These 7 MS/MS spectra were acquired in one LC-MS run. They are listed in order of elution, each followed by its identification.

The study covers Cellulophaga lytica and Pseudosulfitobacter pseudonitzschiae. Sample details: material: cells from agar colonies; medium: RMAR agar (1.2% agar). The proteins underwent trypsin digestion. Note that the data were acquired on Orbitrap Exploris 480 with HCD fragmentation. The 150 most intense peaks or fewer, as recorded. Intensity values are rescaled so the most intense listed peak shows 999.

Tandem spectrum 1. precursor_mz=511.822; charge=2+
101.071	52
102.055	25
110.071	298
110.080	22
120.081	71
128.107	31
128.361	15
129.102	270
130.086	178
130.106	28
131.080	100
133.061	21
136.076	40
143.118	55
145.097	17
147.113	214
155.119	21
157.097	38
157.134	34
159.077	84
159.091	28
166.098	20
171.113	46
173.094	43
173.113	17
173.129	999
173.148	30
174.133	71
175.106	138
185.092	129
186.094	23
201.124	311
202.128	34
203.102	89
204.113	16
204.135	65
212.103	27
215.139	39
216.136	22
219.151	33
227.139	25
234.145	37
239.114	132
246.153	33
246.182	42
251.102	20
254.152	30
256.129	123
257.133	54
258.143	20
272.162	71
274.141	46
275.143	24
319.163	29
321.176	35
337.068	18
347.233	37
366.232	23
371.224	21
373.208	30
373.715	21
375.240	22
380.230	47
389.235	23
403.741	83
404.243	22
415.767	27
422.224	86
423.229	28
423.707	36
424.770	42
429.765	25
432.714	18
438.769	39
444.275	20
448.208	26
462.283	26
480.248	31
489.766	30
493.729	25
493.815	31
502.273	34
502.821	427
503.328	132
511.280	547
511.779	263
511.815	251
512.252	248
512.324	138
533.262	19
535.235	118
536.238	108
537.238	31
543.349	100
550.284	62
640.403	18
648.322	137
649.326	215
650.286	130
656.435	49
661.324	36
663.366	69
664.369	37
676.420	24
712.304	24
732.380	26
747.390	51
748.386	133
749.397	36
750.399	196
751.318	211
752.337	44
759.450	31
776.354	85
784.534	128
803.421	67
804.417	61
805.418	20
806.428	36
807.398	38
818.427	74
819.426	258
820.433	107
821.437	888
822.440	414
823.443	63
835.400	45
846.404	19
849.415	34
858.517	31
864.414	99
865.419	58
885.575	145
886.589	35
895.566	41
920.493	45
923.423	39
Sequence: HTKLPVTVK
Chance of being right: 0.99
Alternatives: nothing close
Elemental formula: C47H83N13O12
Share of listed intensity explained: 19%
Bond coverage: 7 of 8
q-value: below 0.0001
Ion assignments: 110.07 [imm H]; 129.10 [y1-H2O]; 130.09 [y1-NH3]; 130.11 [y1-H2O iso1]; 147.11 [y1]; 215.14 [y4-NH3²⁺]; 239.11 [b2]; 246.18 [y2]; 347.23 [y3]; 380.23 [b7-H2O²⁺]; 389.24 [b7²⁺]; 429.77 [b8-H2O²⁺]; 438.77 [b8²⁺]; 462.28 [b4-H2O]; 502.82 [parent-H2O²⁺]; 543.35 [y5]; 656.44 [y6]; 676.42 [b6]; 759.45 [b7-H2O]; 784.53 [y7]; 858.52 [b8-H2O]; 885.58 [y8]
Probably co-isolated: TTAVLSEDGK/2 at m/z 510.76, with 203.10 [b2]; 204.14 [y2]; 274.14 [b3]; 319.16 [y3]; 373.21 [b4]; 448.21 [y4]; 535.24 [y5]; 648.32 [y6]; 747.39 [y7]; 818.43 [y8]

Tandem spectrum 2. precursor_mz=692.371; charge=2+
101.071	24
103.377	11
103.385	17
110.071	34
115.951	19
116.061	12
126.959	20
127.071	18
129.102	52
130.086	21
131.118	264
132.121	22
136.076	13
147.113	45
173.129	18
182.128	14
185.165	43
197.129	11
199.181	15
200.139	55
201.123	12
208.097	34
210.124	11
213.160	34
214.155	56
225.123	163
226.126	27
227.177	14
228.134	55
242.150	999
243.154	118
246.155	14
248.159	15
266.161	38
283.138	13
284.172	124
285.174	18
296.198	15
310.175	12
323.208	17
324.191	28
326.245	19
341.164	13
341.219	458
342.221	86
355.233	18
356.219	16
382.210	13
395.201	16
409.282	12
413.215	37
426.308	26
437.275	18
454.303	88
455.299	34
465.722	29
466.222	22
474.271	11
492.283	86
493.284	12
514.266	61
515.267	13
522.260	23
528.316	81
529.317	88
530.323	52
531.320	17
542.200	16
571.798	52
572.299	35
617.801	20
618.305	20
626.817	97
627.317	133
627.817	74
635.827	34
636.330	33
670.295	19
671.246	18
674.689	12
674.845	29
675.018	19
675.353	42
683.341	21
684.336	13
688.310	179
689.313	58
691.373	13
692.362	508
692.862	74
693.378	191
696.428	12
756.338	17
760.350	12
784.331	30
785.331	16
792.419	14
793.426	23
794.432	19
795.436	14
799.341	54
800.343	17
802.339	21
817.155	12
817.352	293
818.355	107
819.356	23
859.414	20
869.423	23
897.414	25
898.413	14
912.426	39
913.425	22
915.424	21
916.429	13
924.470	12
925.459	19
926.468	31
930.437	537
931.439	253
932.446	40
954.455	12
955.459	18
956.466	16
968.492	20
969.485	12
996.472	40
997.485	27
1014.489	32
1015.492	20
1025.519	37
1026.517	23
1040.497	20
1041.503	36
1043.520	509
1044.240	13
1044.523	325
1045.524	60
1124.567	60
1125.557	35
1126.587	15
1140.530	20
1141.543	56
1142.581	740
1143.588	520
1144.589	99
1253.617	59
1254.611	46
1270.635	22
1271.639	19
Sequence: IQVILEC[+71.0371]TEHK
Chance of being right: 0.90
Alternatives: nothing close
Ion assignments: 101.07 [imm Q]; 110.07 [imm H]; 129.10 [y1-H2O]; 130.09 [y1-NH3]; 147.11 [y1]; 185.17 [int(VI-CO)]; 199.18 [int(IL-CO)]; 200.14 [int(QV-CO)]; 213.16 [int(VI)]; 214.16 [a2]; 225.12 [b2-NH3]; 226.13 [b2-NH3 iso1]; 227.18 [int(IL)]; 228.13 [int(QV)]; 242.15 [b2]; 243.15 [b2 iso1]; 266.16 [y2-H2O]; 284.17 [y2]; 285.17 [y2 iso1]; 323.21 [b3-H2O]; 324.19 [b3-NH3]; 326.25 [int(VIL)]; 341.22 [b3]; 342.22 [b3 iso1]; 356.22 [int(ILE)]; 395.20 [y3-H2O]; 413.22 [y3]; 426.31 [a4]; 437.28 [b4-NH3]; 454.30 [b4]; 465.72 [y7²⁺]; 466.22 [y7²⁺ iso1]; 514.27 [y4]; 515.27 [y4 iso1]; 522.26 [y8²⁺]; 542.20 [int(C[+71.0371]TEH)]; 571.80 [y9²⁺]; 572.30 [y9²⁺ iso1]; 626.82 [y10-H2O²⁺]; 627.32 [y10-NH3²⁺]; 627.82 [y10-NH3²⁺ iso1]; 635.83 [y10²⁺]; 636.33 [y10²⁺ iso1]; 670.30 [y5-H2O]; 688.31 [y5]; 689.31 [y5 iso1]; 696.43 [b6]; 799.34 [y6-H2O]; 800.34 [y6-H2O iso1]; 817.35 [y6]; 818.36 [y6 iso1]; 819.36 [y6 iso2]; 912.43 [y7-H2O]; 913.43 [y7-H2O iso1]; 930.44 [y7]; 931.44 [y7 iso1]; 932.45 [y7 iso2]; 1025.52 [y8-H2O]; 1026.52 [y8-H2O iso1]; 1043.52 [y8]; 1044.52 [y8 iso1]; 1045.52 [y8 iso2]; 1142.58 [y9]; 1143.59 [y9 iso1]; 1144.59 [y9 iso2]; 1253.62 [y10-NH3]; 1254.61 [y10-NH3 iso1]

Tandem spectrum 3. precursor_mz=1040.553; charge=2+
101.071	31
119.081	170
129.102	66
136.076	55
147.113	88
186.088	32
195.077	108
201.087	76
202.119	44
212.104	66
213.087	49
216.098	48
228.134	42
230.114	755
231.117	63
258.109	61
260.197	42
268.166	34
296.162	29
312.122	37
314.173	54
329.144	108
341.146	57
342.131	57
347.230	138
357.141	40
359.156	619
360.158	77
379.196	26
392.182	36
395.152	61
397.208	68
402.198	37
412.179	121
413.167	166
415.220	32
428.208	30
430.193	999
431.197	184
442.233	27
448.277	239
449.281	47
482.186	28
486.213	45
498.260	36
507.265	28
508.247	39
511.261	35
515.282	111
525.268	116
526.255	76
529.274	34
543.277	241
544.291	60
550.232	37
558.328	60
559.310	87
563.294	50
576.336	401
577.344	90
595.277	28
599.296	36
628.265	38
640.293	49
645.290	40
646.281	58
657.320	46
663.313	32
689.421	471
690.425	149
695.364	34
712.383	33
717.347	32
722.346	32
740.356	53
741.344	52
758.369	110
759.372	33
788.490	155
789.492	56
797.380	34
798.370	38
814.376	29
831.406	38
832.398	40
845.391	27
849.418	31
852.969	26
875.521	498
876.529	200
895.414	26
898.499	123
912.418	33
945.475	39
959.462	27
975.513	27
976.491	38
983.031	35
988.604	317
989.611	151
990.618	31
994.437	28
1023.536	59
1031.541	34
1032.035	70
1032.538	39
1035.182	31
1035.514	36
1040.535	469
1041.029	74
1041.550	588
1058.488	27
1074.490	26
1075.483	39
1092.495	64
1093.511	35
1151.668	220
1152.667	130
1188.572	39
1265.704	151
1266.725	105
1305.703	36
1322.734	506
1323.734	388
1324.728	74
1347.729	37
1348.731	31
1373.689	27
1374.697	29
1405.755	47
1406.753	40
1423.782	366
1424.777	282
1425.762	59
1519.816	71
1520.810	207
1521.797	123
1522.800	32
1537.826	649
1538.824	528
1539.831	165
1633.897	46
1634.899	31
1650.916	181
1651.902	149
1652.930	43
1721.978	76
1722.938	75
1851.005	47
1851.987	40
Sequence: TQEAINTGNYLSVIQTSIK
Chance of being right: 0.99
Alternatives: nothing close
Elemental formula: C90H150N24O32
Share of listed intensity explained: 74%
Bond coverage: 17 of 18
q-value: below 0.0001
Ion assignments: 101.07 [imm Q]; 129.10 [y1-H2O]; 136.08 [imm Y]; 147.11 [y1]; 201.09 [int(EA)]; 202.12 [a2]; 212.10 [b2-H2O]; 213.09 [b2-NH3]; 216.10 [int(NT)]; 228.13 [int(IN)]; 230.11 [b2]; 231.12 [b2 iso1]; 258.11 [int(QE)]; 260.20 [y2]; 296.16 [int(EAI-H2O)]; 314.17 [int(EAI)]; 329.14 [int(QEA)]; 341.15 [b3-H2O]; 342.13 [b3-NH3]; 347.23 [y3]; 359.16 [b3]; 360.16 [b3 iso1]; 402.20 [a4]; 412.18 [b4-H2O]; 413.17 [b4-NH3]; 430.19 [b4]; 431.20 [b4 iso1]; 442.23 [int(QEAI)]; 448.28 [y4]; 449.28 [y4 iso1]; 515.28 [a5]; 525.27 [b5-H2O]; 526.26 [b5-NH3]; 543.28 [b5]; 558.33 [y5-H2O]; 559.31 [y5-NH3]; 576.34 [y5]; 577.34 [y5 iso1]; 640.29 [b6-NH3]; 657.32 [b6]; 689.42 [y6]; 690.43 [y6 iso1]; 740.36 [b7-H2O]; 741.34 [b7-NH3]; 758.37 [b7]; 759.37 [b7 iso1]; 788.49 [y7]; 789.49 [y7 iso1]; 797.38 [b8-H2O]; 798.37 [b8-NH3]; 852.97 [y16-NH3²⁺]; 875.52 [y8]; 876.53 [y8 iso1]; 988.60 [y9]; 989.61 [y9 iso1]; 990.62 [y9 iso2]; 1031.54 [parent-H2O²⁺]; 1032.04 [parent-NH3²⁺]; 1032.54 [parent-NH3²⁺ iso1]; 1074.49 [b10-H2O]; 1092.50 [b10]; 1151.67 [y10]; 1152.67 [y10 iso1]; 1265.70 [y11]; 1305.70 [y12-NH3]; 1322.73 [y12]; 1323.73 [y12 iso1]; 1324.73 [y12 iso2]; 1423.78 [y13]; 1424.78 [y13 iso1]; 1519.82 [y14-H2O]; 1520.81 [y14-NH3]; 1537.83 [y14]; 1538.82 [y14 iso1]; 1539.83 [y14 iso2]; 1650.92 [y15]

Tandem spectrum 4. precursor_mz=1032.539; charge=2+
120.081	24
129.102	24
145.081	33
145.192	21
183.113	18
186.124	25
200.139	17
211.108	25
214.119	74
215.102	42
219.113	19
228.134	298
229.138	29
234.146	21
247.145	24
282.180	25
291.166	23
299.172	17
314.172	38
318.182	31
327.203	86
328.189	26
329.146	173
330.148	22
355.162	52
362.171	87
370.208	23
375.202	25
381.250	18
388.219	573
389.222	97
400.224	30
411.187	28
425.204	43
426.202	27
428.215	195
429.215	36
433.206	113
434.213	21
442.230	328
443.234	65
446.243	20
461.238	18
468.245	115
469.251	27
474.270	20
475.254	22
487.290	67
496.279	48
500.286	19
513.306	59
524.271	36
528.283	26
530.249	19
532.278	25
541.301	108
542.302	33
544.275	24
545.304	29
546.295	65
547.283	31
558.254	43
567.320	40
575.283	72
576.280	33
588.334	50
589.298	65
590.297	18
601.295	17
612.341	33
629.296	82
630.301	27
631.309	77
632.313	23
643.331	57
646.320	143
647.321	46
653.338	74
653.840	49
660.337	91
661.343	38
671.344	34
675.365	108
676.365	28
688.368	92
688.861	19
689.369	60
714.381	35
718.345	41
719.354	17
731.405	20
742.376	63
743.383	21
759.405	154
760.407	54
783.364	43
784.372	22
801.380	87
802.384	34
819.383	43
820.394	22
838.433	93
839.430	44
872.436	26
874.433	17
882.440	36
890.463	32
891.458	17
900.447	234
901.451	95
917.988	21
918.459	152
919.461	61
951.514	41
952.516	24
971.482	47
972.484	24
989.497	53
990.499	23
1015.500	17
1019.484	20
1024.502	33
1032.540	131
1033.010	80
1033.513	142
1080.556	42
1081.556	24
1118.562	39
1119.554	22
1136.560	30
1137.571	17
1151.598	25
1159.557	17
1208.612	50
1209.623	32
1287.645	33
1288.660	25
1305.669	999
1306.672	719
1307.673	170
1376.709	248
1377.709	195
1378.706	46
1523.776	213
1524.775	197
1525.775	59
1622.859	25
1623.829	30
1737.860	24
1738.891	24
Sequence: INVDVFAPGAEIYSTVPGSK
Chance of being right: 0.99
Alternatives: nothing close
Elemental formula: C94H146N22O30
Share of listed intensity explained: 71%
Bond coverage: 17 of 19
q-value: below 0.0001
Ion assignments: 120.08 [imm F]; 129.10 [y1-H2O]; 186.12 [int(NV-CO)]; 200.14 [a2]; 211.11 [b2-NH3]; 214.12 [int(NV)]; 215.10 [int(VD)]; 219.11 [int(FA)]; 228.13 [b2]; 229.14 [b2 iso1]; 234.15 [y2]; 247.15 [int(VF)]; 291.17 [y3]; 314.17 [int(VDV)]; 318.18 [int(VFA)]; 327.20 [b3]; 329.15 [int(NVD)]; 330.15 [int(NVD) iso1]; 355.16 [int(PGAE)]; 362.17 [int(DVF)]; 370.21 [y4-H2O]; 388.22 [y4]; 389.22 [y4 iso1]; 425.20 [b4-NH3]; 428.22 [int(NVDV)]; 429.22 [int(NVDV) iso1]; 433.21 [int(DVFA)]; 434.21 [int(DVFA) iso1]; 442.23 [b4]; 443.23 [b4 iso1]; 461.24 [int(VDVF)]; 468.25 [int(PGAEI)]; 469.25 [int(PGAEI) iso1]; 487.29 [y5]; 513.31 [a5]; 524.27 [b5-NH3]; 541.30 [b5]; 542.30 [b5 iso1]; 588.33 [y6]; 631.31 [int(PGAEIY)]; 632.31 [int(PGAEIY) iso1]; 653.34 [y13²⁺]; 653.84 [y13²⁺ iso1]; 671.34 [b6-NH3]; 675.37 [y7]; 676.37 [y7 iso1]; 688.37 [b6]; 688.86 [y14²⁺]; 689.37 [b6 iso1]; 731.41 [a7]; 742.38 [b7-NH3]; 743.38 [b7-NH3 iso1]; 759.41 [b7]; 760.41 [b7 iso1]; 838.43 [y8]; 839.43 [y8 iso1]; 951.51 [y9]; 952.52 [y9 iso1]; 1032.54 [parent²⁺]; 1080.56 [y10]; 1081.56 [y10 iso1]; 1151.60 [y11]; 1208.61 [y12]; 1209.62 [y12 iso1]; 1287.65 [y13-H2O]; 1305.67 [y13]; 1306.67 [y13 iso1]; 1307.67 [y13 iso2]; 1376.71 [y14]; 1377.71 [y14 iso1]; 1378.71 [y14 iso2]; 1523.78 [y15]; 1524.78 [y15 iso1]; 1525.78 [y15 iso2]; 1622.86 [y16]; 1737.86 [y17]

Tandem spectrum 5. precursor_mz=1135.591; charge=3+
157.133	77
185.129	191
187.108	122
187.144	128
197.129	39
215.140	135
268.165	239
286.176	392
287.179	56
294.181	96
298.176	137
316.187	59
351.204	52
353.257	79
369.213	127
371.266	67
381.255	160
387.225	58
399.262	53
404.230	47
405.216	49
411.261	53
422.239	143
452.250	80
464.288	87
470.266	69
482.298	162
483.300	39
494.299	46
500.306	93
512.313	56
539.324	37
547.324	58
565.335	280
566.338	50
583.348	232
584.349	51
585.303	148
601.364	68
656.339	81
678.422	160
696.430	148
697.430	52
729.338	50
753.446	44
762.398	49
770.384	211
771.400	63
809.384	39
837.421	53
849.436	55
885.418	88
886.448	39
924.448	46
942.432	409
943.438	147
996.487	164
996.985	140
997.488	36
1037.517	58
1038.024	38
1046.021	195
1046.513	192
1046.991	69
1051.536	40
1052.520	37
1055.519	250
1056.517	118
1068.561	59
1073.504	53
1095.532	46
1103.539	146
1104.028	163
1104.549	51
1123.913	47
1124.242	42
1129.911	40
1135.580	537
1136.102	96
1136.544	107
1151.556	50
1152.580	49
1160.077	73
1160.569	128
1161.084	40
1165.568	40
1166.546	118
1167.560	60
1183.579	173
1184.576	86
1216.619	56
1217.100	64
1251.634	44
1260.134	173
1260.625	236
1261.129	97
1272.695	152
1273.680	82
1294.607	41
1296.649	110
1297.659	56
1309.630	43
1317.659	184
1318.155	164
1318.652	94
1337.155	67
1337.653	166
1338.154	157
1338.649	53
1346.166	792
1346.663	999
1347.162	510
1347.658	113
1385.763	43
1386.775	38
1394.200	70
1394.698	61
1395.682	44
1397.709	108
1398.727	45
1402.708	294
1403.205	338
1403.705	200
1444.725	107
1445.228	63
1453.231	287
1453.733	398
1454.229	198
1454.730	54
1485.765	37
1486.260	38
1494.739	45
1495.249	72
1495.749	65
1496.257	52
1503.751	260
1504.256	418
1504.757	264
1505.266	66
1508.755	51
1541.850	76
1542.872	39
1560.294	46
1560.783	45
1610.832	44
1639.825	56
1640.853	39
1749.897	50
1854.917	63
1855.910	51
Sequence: LATLTTLGDSLIDVHSQNQTLQLGDNAYQFK
Chance of being right: 0.99
Alternatives: nothing close
Elemental formula: C149H238N40O51
Share of listed intensity explained: 79%
Bond coverage: 26 of 30
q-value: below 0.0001
Ion assignments: 157.13 [a2]; 185.13 [b2]; 187.14 [int(TL-CO)]; 197.13 [int(TL-H2O)]; 215.14 [int(TL)]; 268.17 [b3-H2O]; 286.18 [b3]; 287.18 [b3 iso1]; 294.18 [y2]; 298.18 [int(TLT-H2O)]; 316.19 [int(TLT)]; 371.27 [a4]; 381.26 [b4-H2O]; 387.23 [int(ATLT)]; 399.26 [b4]; 404.23 [y3-H2O]; 405.22 [y3-NH3]; 422.24 [y3]; 482.30 [b5-H2O]; 483.30 [b5-H2O iso1]; 500.31 [b5]; 583.35 [b6-H2O]; 584.35 [b6-H2O iso1]; 585.30 [y4]; 601.36 [b6]; 656.34 [y5]; 696.43 [b7-H2O]; 697.43 [b7-H2O iso1]; 753.45 [b8-H2O]; 770.38 [y6]; 885.42 [y7]; 942.43 [y8]; 943.44 [y8 iso1]; 996.49 [y17²⁺]; 996.99 [y17²⁺ iso1]; 997.49 [y17²⁺ iso2]; 1037.52 [y9-H2O]; 1046.02 [y18²⁺]; 1055.52 [y9]; 1056.52 [y9 iso1]; 1103.54 [y19²⁺]; 1129.91 [parent-NH3³⁺]; 1135.58 [parent³⁺]; 1151.56 [y20-NH3²⁺]; 1160.08 [y20²⁺]; 1160.57 [y20²⁺ iso1]; 1165.57 [y10-H2O]; 1166.55 [y10-NH3]; 1183.58 [y10]; 1184.58 [y10 iso1]; 1216.62 [y21²⁺]; 1251.63 [y22-NH3²⁺]; 1260.13 [y22²⁺]; 1260.63 [y22²⁺ iso1]; 1261.13 [y22²⁺ iso2]; 1296.65 [y11]; 1297.66 [y11 iso1]; 1317.66 [y23²⁺]; 1318.16 [y23²⁺ iso1]; 1318.65 [y23²⁺ iso2]; 1337.16 [y24-H2O²⁺]; 1337.65 [y24-NH3²⁺]; 1338.15 [y24-NH3²⁺ iso1]; 1338.65 [y24-NH3²⁺ iso2]; 1346.17 [y24²⁺]; 1346.66 [y24²⁺ iso1]; 1347.16 [y24²⁺ iso2]; 1347.66 [y24²⁺ iso3]; 1394.20 [y25-NH3²⁺]; 1394.70 [y25-NH3²⁺ iso1]; 1397.71 [y12]; 1402.71 [y25²⁺]; 1403.21 [y25²⁺ iso1]; 1403.71 [y25²⁺ iso2]; 1444.73 [y26-NH3²⁺]; 1445.23 [y26-NH3²⁺ iso1]; 1453.23 [y26²⁺]; 1453.73 [y26²⁺ iso1]; 1454.23 [y26²⁺ iso2]; 1454.73 [y26²⁺ iso3]; 1494.74 [y27-H2O²⁺]; 1495.25 [y27-H2O²⁺ iso1]; 1495.75 [y27-H2O²⁺ iso2]; 1496.26 [y27-H2O²⁺ iso3]; 1503.75 [y27²⁺]; 1504.26 [y27²⁺ iso1]; 1504.76 [y27²⁺ iso2]; 1505.27 [y27²⁺ iso3]; 1508.76 [y13-NH3]; 1560.29 [y28²⁺]; 1560.78 [y28²⁺ iso1]; 1610.83 [y29²⁺]; 1639.83 [y14]; 1749.90 [y15-H2O]; 1854.92 [y16]; 1855.91 [y16 iso1]

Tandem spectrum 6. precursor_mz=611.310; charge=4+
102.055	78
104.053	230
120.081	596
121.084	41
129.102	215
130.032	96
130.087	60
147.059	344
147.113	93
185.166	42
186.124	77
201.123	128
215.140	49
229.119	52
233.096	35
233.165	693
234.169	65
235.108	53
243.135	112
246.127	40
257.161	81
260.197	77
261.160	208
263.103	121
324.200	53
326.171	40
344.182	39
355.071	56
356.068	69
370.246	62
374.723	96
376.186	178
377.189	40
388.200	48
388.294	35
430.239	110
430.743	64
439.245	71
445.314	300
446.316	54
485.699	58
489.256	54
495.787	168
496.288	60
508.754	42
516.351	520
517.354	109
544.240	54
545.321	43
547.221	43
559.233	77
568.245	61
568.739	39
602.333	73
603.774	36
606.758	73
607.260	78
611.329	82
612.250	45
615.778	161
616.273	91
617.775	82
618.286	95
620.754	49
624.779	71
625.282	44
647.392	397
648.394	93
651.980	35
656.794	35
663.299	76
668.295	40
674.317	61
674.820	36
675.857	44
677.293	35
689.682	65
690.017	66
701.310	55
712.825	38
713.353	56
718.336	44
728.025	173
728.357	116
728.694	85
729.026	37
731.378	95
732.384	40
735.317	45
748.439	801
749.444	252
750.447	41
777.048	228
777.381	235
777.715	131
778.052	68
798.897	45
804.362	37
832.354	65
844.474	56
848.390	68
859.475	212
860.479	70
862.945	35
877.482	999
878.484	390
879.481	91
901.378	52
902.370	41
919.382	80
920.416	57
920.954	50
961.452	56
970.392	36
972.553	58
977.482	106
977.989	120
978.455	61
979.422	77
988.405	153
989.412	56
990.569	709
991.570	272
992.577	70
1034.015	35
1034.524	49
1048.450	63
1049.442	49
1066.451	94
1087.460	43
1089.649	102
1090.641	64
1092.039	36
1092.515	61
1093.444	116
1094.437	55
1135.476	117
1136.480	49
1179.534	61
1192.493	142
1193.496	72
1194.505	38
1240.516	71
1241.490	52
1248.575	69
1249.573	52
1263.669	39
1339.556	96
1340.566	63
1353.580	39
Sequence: IFDLNDKDMSC[+71.0371]VIETMAGKIK
Chance of being right: 0.90
Alternatives: nothing close
Ion assignments: 102.06 [imm E]; 104.05 [imm M]; 120.08 [imm F]; 121.08 [imm F iso1]; 129.10 [y1-H2O]; 130.09 [y1-NH3]; 147.11 [y1]; 186.12 [int(GK)]; 201.12 [int(DL-CO)]; 215.14 [int(IE-CO)]; 229.12 [int(DL)]; 233.10 [int(TM)]; 233.17 [a2]; 234.17 [a2 iso1]; 235.11 [int(FD-CO)]; 243.14 [int(IE)]; 257.16 [int(AGK)]; 260.20 [y2]; 261.16 [b2]; 263.10 [int(FD)]; 324.20 [y6²⁺]; 326.17 [int(IET-H2O)]; 344.18 [int(IET)]; 370.25 [int(AGKI)]; 374.72 [y7²⁺]; 376.19 [b3]; 377.19 [b3 iso1]; 388.20 [int(MAGK)]; 388.29 [y3]; 430.24 [y8-H2O²⁺]; 430.74 [y8-H2O²⁺ iso1]; 439.25 [y8²⁺]; 445.31 [y4]; 446.32 [y4 iso1]; 495.79 [y9²⁺]; 496.29 [y9²⁺ iso1]; 516.35 [y5]; 517.35 [y5 iso1]; 545.32 [y10²⁺]; 647.39 [y6]; 648.39 [y6 iso1]; 651.98 [y17³⁺]; 668.30 [b11-H2O²⁺]; 675.86 [y12²⁺]; 677.29 [b11²⁺]; 689.68 [y18³⁺]; 690.02 [y18³⁺ iso1]; 701.31 [b6-NH3]; 718.34 [b6]; 728.03 [y19³⁺]; 728.36 [y19³⁺ iso1]; 728.69 [y19³⁺ iso2]; 729.03 [y19³⁺ iso3]; 748.44 [y7]; 749.44 [y7 iso1]; 750.45 [y7 iso2]; 777.05 [y20³⁺]; 777.38 [y20³⁺ iso1]; 777.72 [y20³⁺ iso2]; 778.05 [y20³⁺ iso3]; 798.90 [y14²⁺]; 859.48 [y8-H2O]; 860.48 [y8-H2O iso1]; 862.95 [y15²⁺]; 877.48 [y8]; 878.48 [y8 iso1]; 879.48 [y8 iso2]; 972.55 [y9-H2O]; 977.48 [y17²⁺]; 977.99 [y17²⁺ iso1]; 990.57 [y9]; 991.57 [y9 iso1]; 992.58 [y9 iso2]; 1034.02 [y18²⁺]; 1034.52 [y18²⁺ iso1]; 1092.52 [b9]; 1179.53 [b10]; 1263.67 [y11]; 1353.58 [b11]

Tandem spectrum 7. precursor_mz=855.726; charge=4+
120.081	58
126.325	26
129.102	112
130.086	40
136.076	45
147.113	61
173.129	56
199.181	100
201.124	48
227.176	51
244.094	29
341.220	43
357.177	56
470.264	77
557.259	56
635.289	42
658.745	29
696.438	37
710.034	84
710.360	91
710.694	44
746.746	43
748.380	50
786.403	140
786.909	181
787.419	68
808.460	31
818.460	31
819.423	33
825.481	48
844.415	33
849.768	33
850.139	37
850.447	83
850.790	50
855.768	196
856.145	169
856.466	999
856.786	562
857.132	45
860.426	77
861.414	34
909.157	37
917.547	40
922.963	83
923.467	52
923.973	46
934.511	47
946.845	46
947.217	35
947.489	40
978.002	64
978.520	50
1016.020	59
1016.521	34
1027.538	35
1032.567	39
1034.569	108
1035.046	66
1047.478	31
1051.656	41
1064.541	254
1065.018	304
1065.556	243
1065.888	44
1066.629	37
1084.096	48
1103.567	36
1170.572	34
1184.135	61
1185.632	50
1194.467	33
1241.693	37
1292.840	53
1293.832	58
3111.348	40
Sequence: LLNELIELLKIPSVSADPAYAHDVLTTADAVK
Chance of being right: 0.90
Alternatives: nothing close
Elemental formula: C155H255N37O49
Share of listed intensity explained: 30%
Bond coverage: 15 of 31
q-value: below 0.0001
Ion assignments: 129.10 [y1-H2O]; 130.09 [y1-NH3]; 136.08 [imm Y]; 147.11 [y1]; 199.18 [a2]; 227.18 [b2]; 341.22 [b3]; 357.18 [int(LNE)]; 470.26 [b4]; 557.26 [int(PSVSAD)]; 696.44 [b6]; 710.03 [y21³⁺]; 786.40 [y15²⁺]; 786.91 [y15²⁺ iso1]; 808.46 [b7-NH3]; 818.46 [y8]; 825.48 [b7]; 917.55 [y9]; 922.96 [y18²⁺]; 923.47 [y18²⁺ iso1]; 923.97 [y18²⁺ iso2]; 1016.02 [y20²⁺]; 1016.52 [y20²⁺ iso1]; 1032.57 [y10]; 1051.66 [b9]; 1064.54 [y21²⁺]; 1241.69 [y24²⁺]; 1292.84 [b11]